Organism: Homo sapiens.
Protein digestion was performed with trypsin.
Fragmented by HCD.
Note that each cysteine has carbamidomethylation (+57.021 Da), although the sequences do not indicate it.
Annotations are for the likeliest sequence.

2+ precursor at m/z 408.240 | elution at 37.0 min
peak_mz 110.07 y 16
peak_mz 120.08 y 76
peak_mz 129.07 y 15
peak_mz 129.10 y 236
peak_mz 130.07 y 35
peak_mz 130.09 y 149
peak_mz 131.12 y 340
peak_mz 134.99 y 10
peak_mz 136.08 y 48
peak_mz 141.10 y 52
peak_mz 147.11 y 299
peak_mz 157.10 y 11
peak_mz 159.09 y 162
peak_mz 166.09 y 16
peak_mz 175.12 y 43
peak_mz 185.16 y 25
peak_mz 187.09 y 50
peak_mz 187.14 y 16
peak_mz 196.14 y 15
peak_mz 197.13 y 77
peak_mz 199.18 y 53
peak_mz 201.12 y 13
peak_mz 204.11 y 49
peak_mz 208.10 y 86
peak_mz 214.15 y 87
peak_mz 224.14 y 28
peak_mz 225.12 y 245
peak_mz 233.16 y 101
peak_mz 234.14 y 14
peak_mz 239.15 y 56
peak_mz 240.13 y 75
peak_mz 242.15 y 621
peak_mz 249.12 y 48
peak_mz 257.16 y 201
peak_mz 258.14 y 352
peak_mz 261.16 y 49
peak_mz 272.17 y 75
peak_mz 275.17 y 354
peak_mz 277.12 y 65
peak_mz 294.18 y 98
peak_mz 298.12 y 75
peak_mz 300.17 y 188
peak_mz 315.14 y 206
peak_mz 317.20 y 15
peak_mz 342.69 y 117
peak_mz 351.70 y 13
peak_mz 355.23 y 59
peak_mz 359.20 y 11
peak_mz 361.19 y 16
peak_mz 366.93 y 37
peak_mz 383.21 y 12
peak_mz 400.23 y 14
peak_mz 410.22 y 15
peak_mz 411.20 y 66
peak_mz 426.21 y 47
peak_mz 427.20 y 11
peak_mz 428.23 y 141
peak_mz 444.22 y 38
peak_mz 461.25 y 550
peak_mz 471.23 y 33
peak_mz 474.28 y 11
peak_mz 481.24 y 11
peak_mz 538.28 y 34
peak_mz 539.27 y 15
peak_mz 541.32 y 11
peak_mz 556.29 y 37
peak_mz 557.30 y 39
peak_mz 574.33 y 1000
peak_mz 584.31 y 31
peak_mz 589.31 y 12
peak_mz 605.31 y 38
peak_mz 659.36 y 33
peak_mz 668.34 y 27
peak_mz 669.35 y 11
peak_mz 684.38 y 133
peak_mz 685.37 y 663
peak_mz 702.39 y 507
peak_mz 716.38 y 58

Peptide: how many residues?
The peptide is 6 residues long.

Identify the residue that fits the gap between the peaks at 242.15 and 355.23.
The spacing comes out at 113.08. That corresponds to leucine or isoleucine (L/I), residue mass 113.08.

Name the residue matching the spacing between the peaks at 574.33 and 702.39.
The spacing comes out at 128.06. That corresponds to glutamine (Q), residue mass 128.06.

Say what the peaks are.
147.11 [y1 +K], 275.17 [y2 +Q], 461.25 [y3 +W], 574.33 [y4 +I], 702.39 [y5 +Q], 351.70 [y5²⁺], 242.15 [b2 +IQ], 355.23 [b3 +I], 129.10 [y1-H2O], 130.09 [y1-NH3], 257.16 [y2-H2O], 258.14 [y2-NH3], 444.22 [y3-NH3], 557.30 [y4-NH3], 685.37 [y5-NH3], 224.14 [b2-H2O], 225.12 [b2-NH3], 214.15 [a2], 272.17 [int(IW-CO)], 300.17 [int(IW)], 315.14 [int(WQ)], 428.23 [int(QIW)], 159.09 [imm W]

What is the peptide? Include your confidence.
IQIWQK
Probability: 0.90
Lower-ranked matches: -